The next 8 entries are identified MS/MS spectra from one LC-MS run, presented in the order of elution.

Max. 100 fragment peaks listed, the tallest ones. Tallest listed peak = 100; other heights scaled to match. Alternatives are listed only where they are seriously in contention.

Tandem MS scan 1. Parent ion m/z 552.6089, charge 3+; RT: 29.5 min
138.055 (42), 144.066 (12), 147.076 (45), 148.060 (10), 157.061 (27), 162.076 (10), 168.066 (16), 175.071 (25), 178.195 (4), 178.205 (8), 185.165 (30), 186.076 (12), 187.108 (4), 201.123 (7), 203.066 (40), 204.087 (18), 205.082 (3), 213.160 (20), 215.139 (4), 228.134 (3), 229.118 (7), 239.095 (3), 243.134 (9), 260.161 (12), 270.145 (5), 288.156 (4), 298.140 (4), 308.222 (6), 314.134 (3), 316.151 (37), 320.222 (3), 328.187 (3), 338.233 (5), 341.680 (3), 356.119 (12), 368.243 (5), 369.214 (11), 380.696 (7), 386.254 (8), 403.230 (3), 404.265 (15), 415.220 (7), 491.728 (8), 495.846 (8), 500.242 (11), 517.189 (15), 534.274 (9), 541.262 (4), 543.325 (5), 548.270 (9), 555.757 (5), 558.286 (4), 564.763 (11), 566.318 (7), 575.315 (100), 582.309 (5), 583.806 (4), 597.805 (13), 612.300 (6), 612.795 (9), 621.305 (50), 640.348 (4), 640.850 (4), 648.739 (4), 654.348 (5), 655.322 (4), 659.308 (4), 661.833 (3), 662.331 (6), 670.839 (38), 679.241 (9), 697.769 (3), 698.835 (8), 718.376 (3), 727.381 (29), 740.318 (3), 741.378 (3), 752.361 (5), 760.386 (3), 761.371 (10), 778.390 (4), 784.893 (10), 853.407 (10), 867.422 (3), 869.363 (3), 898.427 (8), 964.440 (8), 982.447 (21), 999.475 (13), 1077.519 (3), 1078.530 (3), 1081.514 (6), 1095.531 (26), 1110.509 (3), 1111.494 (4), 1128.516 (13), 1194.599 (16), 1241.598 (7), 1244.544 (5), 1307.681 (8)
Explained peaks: y1 at 147.076 | y2 at 260.161 | y6 at 761.371 | y7 at 898.427 | y8 at 999.475 | y8++ at 500.242 | y9 at 1128.516 | y9++ at 564.763 | y10 at 1241.598 | y10++ at 621.305 | y11++ at 670.839 | y12++ at 727.381 | y13++ at 784.893 | b2 at 203.066 | b3 at 316.151 | b4 at 415.220 | b12++ at 698.835 | y2-NH3 at 243.134 | y8-NH3 at 982.447 | y8-NH3++ at 491.728 | y9-H2O at 1110.509 | y9-NH3 at 1111.494 | y9-H2O++ at 555.757 | y10-H2O++ at 612.300 | y10-NH3++ at 612.795 | y11-H2O++ at 661.833 | y11-NH3++ at 662.331 | y12-H2O++ at 718.376 | b3-H2O at 298.140 | a2 at 175.071 | a3 at 288.156 | internal-LV-CO at 185.165 | internal-DL-CO at 201.123 | internal-LV at 213.160 | internal-DL at 229.118 | internal-DLV at 328.187
Peptide matches:
  SDLVIETHKEEDLQ (almost certain, 99%)
Matched intensity: 47%
Residues whose order the peaks leave open: K9-D12

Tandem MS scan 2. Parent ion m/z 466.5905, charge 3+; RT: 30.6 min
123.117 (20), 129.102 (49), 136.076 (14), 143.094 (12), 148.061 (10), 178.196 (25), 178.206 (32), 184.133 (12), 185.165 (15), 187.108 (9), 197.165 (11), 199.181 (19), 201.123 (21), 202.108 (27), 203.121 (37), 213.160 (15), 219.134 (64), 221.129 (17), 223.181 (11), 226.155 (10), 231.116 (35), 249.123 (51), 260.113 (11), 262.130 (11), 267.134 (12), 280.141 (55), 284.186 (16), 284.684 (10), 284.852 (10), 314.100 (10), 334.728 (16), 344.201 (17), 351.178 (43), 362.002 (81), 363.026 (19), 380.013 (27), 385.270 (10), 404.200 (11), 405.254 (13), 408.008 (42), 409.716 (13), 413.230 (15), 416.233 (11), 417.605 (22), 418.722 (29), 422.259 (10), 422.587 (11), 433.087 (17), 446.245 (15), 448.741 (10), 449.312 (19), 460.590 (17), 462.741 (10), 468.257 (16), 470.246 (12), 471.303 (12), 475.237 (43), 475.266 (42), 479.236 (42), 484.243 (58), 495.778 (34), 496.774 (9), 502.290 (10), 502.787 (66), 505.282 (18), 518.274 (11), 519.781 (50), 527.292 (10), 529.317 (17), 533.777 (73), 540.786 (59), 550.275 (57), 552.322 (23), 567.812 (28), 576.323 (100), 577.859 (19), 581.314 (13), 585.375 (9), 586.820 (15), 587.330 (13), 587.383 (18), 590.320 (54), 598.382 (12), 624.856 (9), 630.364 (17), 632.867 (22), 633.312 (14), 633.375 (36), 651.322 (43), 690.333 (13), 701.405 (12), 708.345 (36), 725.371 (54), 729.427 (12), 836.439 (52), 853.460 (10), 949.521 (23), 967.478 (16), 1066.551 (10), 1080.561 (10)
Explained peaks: y2 at 219.134 | b3 at 280.141 | b4 at 351.178 | b5 at 479.236 | b6 at 550.275 | b7 at 651.322 | b8 at 708.345 | b9 at 836.439 | b9++ at 418.722 | b10 at 967.478 | b10++ at 484.243 | b11 at 1066.551 | b11++ at 533.777 | b12++ at 590.320 | y2-H2O at 201.123 | y7-H2O at 729.427 | y8-NH3++ at 416.233 | b3-H2O at 262.130 | b5-H2O++ at 231.116 | b7-H2O at 633.312 | b8-H2O at 690.333 | b9-H2O++ at 409.716 | b10-H2O++ at 475.237 | b12-H2O++ at 581.314 | p-H2O+++ at 460.590 | internal-MVL at 344.201
Peptide matches:
  AAHAQATGKMVLLS (almost certain, 99%)
Matched intensity: 35%
Residues whose order the peaks leave open: A1-H3, L13-S14

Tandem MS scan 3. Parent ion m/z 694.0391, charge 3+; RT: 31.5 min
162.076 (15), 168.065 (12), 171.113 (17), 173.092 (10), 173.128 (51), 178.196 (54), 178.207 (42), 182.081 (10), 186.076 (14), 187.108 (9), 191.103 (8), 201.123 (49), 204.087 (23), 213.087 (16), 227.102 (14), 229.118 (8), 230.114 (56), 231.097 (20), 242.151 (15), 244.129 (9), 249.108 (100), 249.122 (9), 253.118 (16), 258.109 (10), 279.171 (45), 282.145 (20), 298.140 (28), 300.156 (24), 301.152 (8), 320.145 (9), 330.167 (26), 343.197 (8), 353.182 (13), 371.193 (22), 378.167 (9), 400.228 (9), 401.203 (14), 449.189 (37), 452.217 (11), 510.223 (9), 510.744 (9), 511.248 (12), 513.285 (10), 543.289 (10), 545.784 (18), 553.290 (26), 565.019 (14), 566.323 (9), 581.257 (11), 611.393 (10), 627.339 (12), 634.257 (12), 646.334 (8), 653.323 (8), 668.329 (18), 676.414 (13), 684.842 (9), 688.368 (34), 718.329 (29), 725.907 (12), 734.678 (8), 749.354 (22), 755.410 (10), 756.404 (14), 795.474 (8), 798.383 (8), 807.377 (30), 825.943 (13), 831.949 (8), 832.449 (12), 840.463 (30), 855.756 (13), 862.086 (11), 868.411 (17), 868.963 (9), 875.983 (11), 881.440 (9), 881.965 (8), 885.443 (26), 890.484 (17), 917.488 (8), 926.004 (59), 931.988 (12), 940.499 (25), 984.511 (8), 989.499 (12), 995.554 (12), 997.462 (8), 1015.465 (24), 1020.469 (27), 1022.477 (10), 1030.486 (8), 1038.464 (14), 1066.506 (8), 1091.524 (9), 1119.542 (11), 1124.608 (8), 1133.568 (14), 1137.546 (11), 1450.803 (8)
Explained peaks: y2 at 230.114 | y3 at 301.152 | y5 at 543.289 | y7 at 756.404 | y8 at 885.443 | y9 at 984.511 | y16++ at 840.463 | y17++ at 875.983 | y18++ at 940.499 | y18+++ at 627.339 | b2 at 201.123 | b3 at 330.167 | b4 at 401.203 | b10++ at 513.285 | b17++ at 890.484 | b18++ at 926.004 | y2-NH3 at 213.087 | y8-NH3 at 868.411 | y16-NH3++ at 831.949 | y18-NH3++ at 931.988 | b17-NH3++ at 881.965 | b18-NH3++ at 917.488 | a2 at 173.128 | p-NH3+++ at 688.368 | internal-EAV-H2O at 282.145 | internal-EAP at 298.140 | internal-EAV at 300.156 | y16-NH3++ isotope at 832.449
Peptide matches:
  SIEAPKAAKEAVENVKNAPN (almost certain, 99%)
Matched intensity: 35%
Residues whose order the peaks leave open: S1-I2, P5-E10, N14-V15, K16-N17, P19-N20

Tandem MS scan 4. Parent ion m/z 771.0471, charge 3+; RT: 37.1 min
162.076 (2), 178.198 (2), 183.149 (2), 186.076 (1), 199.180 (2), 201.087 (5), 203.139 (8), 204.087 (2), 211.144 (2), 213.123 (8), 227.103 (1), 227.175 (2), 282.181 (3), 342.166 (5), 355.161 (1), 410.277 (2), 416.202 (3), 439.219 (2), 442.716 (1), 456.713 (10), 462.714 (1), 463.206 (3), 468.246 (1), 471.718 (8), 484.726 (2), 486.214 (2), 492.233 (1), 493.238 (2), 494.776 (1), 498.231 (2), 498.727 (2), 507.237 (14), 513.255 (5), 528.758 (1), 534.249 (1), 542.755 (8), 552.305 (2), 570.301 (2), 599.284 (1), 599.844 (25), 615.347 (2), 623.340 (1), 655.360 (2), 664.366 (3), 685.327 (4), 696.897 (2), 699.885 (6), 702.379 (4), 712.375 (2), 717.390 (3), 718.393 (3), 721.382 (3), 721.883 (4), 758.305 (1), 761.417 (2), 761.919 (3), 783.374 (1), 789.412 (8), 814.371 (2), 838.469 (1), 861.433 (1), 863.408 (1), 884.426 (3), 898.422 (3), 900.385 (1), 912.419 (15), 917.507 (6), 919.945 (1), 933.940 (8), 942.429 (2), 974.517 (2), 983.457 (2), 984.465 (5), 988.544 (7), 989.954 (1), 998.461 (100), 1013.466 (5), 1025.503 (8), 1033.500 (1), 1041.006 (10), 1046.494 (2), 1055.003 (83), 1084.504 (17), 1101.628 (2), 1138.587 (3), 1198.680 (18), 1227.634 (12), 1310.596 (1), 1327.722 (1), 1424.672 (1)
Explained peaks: y2 at 203.139 | y12 at 1227.634 | b6 at 570.301 | b7 at 685.327 | b8 at 814.371 | b9 at 942.429 | b9++ at 471.718 | b10 at 1013.466 | b10++ at 507.237 | b11 at 1084.504 | b11++ at 542.755 | b13 at 1310.596 | b18++ at 898.422 | b19++ at 933.940 | b20++ at 998.461 | b21++ at 1055.003 | b9-H2O++ at 462.714 | b9-NH3++ at 463.206 | b10-H2O++ at 498.231 | b10-NH3++ at 498.727 | b20-NH3++ at 989.954 | b21-NH3++ at 1046.494 | internal-LI-CO at 199.180 | internal-AE at 201.087 | internal-PE at 227.103 | internal-LI at 227.175
Peptide matches:
  ALGRGDDEQAAPESGRNAAELIA (almost certain, 99%)
Matched intensity: 57%
Residues whose order the peaks leave open: A1-D6, P12-E13, S14-A18, I22-A23

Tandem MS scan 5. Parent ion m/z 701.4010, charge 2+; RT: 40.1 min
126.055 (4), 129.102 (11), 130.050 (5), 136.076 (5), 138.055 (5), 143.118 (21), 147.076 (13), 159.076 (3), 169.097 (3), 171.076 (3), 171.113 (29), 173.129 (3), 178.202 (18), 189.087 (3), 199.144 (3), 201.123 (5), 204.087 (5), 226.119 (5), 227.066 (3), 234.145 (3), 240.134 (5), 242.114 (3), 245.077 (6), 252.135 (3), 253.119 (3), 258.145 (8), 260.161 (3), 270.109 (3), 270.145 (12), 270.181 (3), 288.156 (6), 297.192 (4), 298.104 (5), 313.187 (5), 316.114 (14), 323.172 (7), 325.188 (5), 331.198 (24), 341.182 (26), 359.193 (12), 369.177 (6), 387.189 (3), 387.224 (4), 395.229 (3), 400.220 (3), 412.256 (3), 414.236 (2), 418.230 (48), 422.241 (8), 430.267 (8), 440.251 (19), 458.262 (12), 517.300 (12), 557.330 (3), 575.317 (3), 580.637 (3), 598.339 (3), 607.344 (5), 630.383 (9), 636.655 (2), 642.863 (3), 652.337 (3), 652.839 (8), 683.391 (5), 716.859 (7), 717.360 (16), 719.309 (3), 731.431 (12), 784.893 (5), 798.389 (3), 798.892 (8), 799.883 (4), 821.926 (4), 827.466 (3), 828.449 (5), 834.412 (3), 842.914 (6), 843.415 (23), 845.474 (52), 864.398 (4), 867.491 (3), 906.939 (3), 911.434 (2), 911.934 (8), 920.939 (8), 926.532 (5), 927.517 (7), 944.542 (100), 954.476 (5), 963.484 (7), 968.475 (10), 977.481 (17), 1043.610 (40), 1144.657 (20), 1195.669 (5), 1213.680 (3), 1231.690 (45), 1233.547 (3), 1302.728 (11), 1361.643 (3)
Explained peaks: y2 at 234.145 | y3 at 331.198 | y4 at 418.230 | y5 at 517.300 | y6 at 630.383 | y7 at 731.431 | y8 at 845.474 | y9 at 944.542 | y10 at 1043.610 | y11 at 1144.657 | y12 at 1231.690 | y13 at 1302.728 | b2 at 171.113 | b3 at 258.145 | b4 at 359.193 | b5 at 458.262 | b6 at 557.330 | y1-H2O at 129.102 | y3-H2O at 313.187 | y4-H2O at 400.220 | y8-H2O at 827.466 | y8-NH3 at 828.449 | y8-H2O++ at 414.236 | y9-H2O at 926.532 | y9-NH3 at 927.517 | y12-H2O at 1213.680 | y12-H2O++ at 607.344 | y13-H2O++ at 642.863 | b3-H2O at 240.134 | b4-H2O at 341.182 | b5-H2O at 440.251 | b9-H2O at 867.491 | a2 at 143.118 | a5 at 430.267 | internal-AS at 159.076 | internal-ST-H2O at 171.076 | internal-TV-CO at 173.129 | internal-ST at 189.087 | internal-VV at 199.144 | internal-TV at 201.123 | internal-STV-H2O at 270.145 | internal-STV at 288.156 | internal-STVV at 387.224
Peptide matches:
  VASTVVNTLVSPSK (almost certain, 99%)
Matched intensity: 65%
Residues whose order the peaks leave open: S13-K14

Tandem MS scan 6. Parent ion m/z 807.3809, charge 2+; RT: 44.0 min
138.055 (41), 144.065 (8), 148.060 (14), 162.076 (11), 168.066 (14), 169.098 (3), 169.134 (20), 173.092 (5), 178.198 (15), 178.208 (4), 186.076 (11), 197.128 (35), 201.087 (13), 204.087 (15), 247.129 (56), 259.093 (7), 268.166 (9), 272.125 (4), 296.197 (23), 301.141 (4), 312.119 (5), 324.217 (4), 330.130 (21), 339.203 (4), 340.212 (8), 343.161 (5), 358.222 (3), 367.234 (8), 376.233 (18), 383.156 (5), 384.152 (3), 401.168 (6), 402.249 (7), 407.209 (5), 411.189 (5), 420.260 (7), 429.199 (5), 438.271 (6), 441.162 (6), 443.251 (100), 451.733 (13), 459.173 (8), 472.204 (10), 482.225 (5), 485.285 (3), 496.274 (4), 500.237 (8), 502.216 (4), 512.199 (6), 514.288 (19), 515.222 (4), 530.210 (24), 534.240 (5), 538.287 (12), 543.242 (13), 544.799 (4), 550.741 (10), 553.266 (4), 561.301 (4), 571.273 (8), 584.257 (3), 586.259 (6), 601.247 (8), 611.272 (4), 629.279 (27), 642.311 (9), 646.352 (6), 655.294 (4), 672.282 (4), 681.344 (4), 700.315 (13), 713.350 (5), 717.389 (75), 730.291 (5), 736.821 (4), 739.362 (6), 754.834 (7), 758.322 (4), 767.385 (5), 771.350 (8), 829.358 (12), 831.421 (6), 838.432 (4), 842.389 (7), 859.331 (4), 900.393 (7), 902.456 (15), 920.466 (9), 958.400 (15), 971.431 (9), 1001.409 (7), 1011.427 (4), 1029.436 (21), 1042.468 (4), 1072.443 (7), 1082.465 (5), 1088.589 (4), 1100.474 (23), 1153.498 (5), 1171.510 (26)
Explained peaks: y1 at 148.060 | y2 at 247.129 | y4 at 443.251 | y5 at 514.288 | b2 at 201.087 | b3 at 330.130 | b4 at 459.173 | b5 at 530.210 | b6 at 629.279 | b7 at 700.315 | b8 at 829.358 | b9 at 958.400 | b10 at 1029.436 | b11 at 1100.474 | b12 at 1171.510 | y5-H2O at 496.274 | b3-H2O at 312.119 | b4-H2O at 441.162 | b5-H2O at 512.199 | b6-H2O at 611.272 | b10-H2O at 1011.427 | b11-H2O at 1082.465 | b12-H2O at 1153.498 | a2 at 173.092 | a5 at 502.216 | internal-APV at 268.166 | internal-EAA at 272.125 | internal-PVV at 296.197 | internal-AAPV at 339.203 | internal-EAAA at 343.161 | internal-APVV at 367.234 | internal-AEEA at 401.168 | internal-EEAV at 429.199
Peptide matches:
  AEEEAVAEEAAAPVVE (almost certain, 99%)
Matched intensity: 45%
Residues whose order the peaks leave open: A1-E2, P13-V14

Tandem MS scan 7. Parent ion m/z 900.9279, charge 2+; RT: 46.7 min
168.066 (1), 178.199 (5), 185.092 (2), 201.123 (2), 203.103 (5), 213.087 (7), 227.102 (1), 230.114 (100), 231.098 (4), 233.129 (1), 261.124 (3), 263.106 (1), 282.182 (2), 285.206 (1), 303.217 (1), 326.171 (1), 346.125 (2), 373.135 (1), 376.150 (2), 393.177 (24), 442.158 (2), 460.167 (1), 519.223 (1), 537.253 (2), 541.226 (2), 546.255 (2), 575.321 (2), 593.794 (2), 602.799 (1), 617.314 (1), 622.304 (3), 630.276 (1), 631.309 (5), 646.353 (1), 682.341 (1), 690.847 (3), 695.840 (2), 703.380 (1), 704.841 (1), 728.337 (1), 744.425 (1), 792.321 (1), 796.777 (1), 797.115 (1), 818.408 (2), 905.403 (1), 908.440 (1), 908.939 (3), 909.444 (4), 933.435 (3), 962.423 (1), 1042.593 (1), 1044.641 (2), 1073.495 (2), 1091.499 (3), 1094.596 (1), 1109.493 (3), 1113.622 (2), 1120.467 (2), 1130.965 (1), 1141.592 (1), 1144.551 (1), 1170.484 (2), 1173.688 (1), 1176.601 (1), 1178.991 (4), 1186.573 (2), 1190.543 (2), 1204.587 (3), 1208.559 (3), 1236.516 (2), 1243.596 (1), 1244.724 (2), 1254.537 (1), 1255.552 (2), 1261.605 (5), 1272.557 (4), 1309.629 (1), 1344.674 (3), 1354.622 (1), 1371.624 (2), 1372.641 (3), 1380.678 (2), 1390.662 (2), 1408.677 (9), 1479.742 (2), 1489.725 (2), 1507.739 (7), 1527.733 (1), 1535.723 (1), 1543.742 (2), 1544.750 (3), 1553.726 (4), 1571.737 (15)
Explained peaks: y2 at 230.114 | y3 at 393.177 | b2 at 201.123 | b5 at 575.321 | b7 at 703.380 | b8 at 818.408 | b9 at 933.435 | b11 at 1091.499 | b11++ at 546.255 | b12 at 1204.587 | b12++ at 602.799 | b13 at 1261.605 | b13++ at 631.309 | b14 at 1408.677 | b14++ at 704.841 | b15 at 1571.737 | y2-NH3 at 213.087 | y3-NH3 at 376.150 | b3-H2O at 282.182 | b11-H2O at 1073.495 | b11-H2O++ at 537.253 | b12-H2O at 1186.573 | b12-H2O++ at 593.794 | b13-H2O at 1243.596 | b13-H2O++ at 622.304 | b14-CH4SO at 1344.674 | b14-H2O at 1390.662 | b14-H2O++ at 695.840 | b15-CH4SO at 1507.739 | b15-H2O at 1553.726 | a14 at 1380.678 | a15 at 1543.742 | internal-YP-CO at 233.129 | internal-YP at 261.124 | a15 isotope at 1544.750
Peptide matches:
  VTVKM(ox)GADDGTLGFYPN (almost certain, 99%)
Matched intensity: 68%
Residues whose order the peaks leave open: V1-T2, V3-M5, G6-A7, G10-T11, P16-N17

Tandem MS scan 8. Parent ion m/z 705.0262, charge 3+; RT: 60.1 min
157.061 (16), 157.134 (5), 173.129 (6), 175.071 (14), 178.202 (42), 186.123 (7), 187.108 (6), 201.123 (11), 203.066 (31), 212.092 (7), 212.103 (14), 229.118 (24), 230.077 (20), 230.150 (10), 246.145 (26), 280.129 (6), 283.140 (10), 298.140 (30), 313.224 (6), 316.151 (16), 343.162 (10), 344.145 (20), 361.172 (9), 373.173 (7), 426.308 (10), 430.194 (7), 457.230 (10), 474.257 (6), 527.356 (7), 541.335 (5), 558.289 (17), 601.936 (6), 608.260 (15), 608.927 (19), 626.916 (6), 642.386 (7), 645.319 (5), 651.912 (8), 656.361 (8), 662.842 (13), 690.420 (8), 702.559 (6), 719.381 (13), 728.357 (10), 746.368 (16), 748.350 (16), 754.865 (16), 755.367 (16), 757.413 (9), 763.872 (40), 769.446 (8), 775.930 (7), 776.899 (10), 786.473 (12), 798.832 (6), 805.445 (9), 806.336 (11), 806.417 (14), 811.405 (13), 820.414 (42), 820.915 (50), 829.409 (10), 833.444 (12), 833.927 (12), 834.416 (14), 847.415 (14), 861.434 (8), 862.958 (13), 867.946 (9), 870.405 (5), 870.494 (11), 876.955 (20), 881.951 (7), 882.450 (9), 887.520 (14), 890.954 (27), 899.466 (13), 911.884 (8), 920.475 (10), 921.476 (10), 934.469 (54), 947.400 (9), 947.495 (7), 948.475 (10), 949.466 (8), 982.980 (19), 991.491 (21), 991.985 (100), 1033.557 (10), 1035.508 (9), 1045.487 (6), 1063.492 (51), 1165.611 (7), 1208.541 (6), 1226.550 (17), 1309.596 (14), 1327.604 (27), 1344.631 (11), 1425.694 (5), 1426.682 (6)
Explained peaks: y2 at 246.145 | y3 at 361.172 | y4 at 474.257 | y7 at 786.473 | y8 at 887.520 | y10 at 1165.611 | y17++ at 899.466 | b2 at 203.066 | b3 at 316.151 | b4 at 373.173 | b5 at 430.194 | b6 at 558.289 | b7 at 645.319 | b8 at 746.368 | b9 at 847.415 | b11 at 1063.492 | b12 at 1226.550 | b13 at 1327.604 | b14++ at 728.357 | b15++ at 763.872 | b16++ at 820.414 | b17++ at 876.955 | b18++ at 934.469 | b19++ at 991.491 | y2-NH3 at 229.118 | y3-H2O at 343.162 | y3-NH3 at 344.145 | y4-NH3 at 457.230 | y7-NH3 at 769.446 | y8-NH3 at 870.494 | y9-NH3 at 1033.557 | y15-H2O++ at 833.444 | y15-NH3++ at 833.927 | y17-NH3++ at 890.954 | y18-NH3++ at 947.495 | b3-H2O at 298.140 | b9-H2O at 829.409 | b11-H2O at 1045.487 | b12-H2O at 1208.541 | b13-H2O at 1309.596 | b15-H2O++ at 754.865 | b16-H2O++ at 811.405 | b17-H2O++ at 867.946 | b19-NH3++ at 982.980 | a2 at 175.071 | internal-GK at 186.123 | internal-DN at 230.077 | internal-TK at 230.150 | internal-KAL at 313.224 | internal-KALI at 426.308 | b15-H2O++ isotope at 755.367 | b16++ isotope at 820.915
Peptide matches:
  SDLGGKSTTTDYTKALIDNL (almost certain, 99%)
Matched intensity: 61%
Residues whose order the peaks leave open: S1-D2

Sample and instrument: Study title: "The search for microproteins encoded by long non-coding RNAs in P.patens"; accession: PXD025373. The sample was taken from Physcomitrium patens. Endogenous peptide extraction as described previously; LC-MS/MS on a Q Exactive HF. Digestion enzyme: none used. Data were collected with HCD fragmentation on Q Exactive HF.